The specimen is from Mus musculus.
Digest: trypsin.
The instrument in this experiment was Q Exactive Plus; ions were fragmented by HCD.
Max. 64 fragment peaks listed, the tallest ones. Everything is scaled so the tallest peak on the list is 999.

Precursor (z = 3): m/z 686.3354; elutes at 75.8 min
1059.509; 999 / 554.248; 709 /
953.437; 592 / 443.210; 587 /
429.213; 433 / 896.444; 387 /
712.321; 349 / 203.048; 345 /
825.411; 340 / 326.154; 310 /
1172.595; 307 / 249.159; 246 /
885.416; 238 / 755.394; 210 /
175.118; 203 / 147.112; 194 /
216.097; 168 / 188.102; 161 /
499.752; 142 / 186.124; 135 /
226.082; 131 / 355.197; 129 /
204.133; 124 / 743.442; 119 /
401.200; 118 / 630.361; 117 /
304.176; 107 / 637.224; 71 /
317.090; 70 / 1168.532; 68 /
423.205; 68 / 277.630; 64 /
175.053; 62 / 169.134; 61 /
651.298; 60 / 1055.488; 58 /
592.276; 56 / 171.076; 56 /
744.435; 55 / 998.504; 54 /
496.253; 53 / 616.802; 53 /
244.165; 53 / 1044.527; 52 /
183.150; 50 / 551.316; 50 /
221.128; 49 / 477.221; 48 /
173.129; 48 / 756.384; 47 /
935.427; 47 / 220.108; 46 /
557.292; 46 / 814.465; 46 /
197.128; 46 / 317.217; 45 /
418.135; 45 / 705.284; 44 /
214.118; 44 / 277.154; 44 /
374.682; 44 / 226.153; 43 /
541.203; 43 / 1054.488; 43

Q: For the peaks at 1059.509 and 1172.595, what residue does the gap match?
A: The interval measures 113.086 and matches leucine or isoleucine (L/I), residue mass 113.084.

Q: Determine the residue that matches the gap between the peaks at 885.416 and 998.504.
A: The observed gap, 113.088, agrees with the residue mass of leucine or isoleucine (L/I), 113.084.

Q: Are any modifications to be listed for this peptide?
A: None to report.

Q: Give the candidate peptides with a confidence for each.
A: RHEMPPHIYAISESAYR 0.90

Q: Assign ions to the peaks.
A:
- y9+, 1059.509
- b4+, 554.248
- b7++, 443.210
- y8+, 896.444
- y6+, 712.321
- y7+, 825.411
- b5++, 326.154
- y10+, 1172.595
- IY-CO internal, 249.159
- b7+, 885.416
- y1+, 175.118
- b8++, 499.752
- AISE internal, 401.200
- b3+, 423.205
- b4++, 277.630
- b5+, 651.298
- b8+, 998.504
- y4+, 496.253
- b10++, 616.802
- IY internal, 277.154
- b6++, 374.682

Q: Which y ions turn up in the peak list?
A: y1, y4, y6, y7, y8, y9 and y10.

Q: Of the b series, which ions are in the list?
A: b3, b4, b5, b6, b7, b8 and b10.

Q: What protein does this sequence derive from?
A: Myosin-10 (Myh10, Q61879), residues 147 to 163.

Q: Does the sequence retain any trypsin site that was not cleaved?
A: The peptide has 1, after R1.